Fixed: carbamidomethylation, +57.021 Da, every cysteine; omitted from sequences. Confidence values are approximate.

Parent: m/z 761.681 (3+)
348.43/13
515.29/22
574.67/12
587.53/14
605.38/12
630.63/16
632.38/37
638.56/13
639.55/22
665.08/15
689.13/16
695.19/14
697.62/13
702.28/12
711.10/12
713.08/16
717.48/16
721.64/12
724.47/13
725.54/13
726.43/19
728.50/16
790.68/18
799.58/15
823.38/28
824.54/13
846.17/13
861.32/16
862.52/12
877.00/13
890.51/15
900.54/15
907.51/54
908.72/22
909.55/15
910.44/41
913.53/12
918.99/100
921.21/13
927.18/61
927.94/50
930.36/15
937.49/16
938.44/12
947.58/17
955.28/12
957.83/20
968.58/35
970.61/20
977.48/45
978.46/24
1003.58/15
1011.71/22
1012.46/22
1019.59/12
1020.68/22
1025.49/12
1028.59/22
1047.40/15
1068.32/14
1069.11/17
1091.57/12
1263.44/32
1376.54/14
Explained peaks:
632.38  y6
907.51  y8
1020.68  y9
861.32  b8
1047.40  b10
574.67  b11^2+
1263.44  b12
1376.54  b13
689.13  b13^2+
918.99  b17^2+
968.58  b18^2+
1025.49  b19^2+
1069.11  b20^2+
890.51  y8-NH3
1003.58  y9-NH3
930.36  b9-H2O
515.29  b10-H2O^2+
Rank 1: NQGCGSQESVTDIFQNAVNSK, good
Molecular formula: C92H147N29O37S; Theoretical neutral mass: 2282.0233 Da; Cleavages seen: 10 of 20; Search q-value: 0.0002; Observed mass: 2282.021 Da

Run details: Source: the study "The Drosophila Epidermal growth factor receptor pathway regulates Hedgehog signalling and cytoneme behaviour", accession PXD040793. Taxonomy: Drosophila melanogaster. The sample: material: whole larvae; genotype: act-Gal4, Gal80ts > UAS-Ihog-RFP; treatment: RFP-Trap pull-down of Ihog-RFP; time: 18 h transgene expression; extract: RFP-Trap immunoprecipitate. Digestion: trypsin. Spectra were acquired by CID fragmentation; the instrument was LTQ Orbitrap Velos. The fragment scans are low resolution (about ±0.5 m/z).